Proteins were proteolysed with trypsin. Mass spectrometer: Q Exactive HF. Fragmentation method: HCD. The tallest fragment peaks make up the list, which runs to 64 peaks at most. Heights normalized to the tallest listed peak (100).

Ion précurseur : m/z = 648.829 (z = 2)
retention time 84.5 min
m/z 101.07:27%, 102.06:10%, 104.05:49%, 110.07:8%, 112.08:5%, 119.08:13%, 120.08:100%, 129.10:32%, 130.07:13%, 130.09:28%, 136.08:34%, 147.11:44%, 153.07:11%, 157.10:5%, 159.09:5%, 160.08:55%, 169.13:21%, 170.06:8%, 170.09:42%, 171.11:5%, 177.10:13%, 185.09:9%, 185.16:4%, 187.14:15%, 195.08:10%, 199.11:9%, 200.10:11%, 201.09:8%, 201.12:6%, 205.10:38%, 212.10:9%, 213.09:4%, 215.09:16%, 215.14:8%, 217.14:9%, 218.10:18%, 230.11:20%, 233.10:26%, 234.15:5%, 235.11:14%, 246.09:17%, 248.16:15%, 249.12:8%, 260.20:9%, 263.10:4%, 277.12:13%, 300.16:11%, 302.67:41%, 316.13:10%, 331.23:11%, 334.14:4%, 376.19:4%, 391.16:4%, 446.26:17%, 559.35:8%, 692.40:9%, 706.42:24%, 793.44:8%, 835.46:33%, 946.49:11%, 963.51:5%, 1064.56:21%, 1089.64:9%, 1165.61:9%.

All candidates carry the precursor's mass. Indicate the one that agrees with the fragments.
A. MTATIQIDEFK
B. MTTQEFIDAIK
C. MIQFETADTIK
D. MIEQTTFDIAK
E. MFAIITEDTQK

The answer is B, MTTQEFIDAIK. The b and y ions that match come to 4 for A, 12 for B, 3 for C, 4 for D and 2 for E.

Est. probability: 0.99
Explained peaks: 120.08 F immonium | 104.05 M immonium | 147.11 y(1) | 205.10 a(2) | 835.46 y(7) | 129.10 y(1)-H2O | 130.09 y(1)-NH3 | 101.07 Q immonium | 233.10 b(2) | 706.42 y(6) | 1064.56 y(9) | 230.11 internal TQ | 446.26 y(4) | 215.09 b(2)-H2O | 277.12 internal EF | 946.49 y(8)-NH3 | 300.16 internal IDA | 331.23 y(3) | 316.13 b(3)-H2O | 102.06 E immonium | 212.10 internal TQ-H2O | 260.20 y(2) | 1165.61 y(10) | 559.35 y(5) | 249.12 internal EF-CO | 963.51 y(8) | 334.14 b(3) | 376.19 internal FID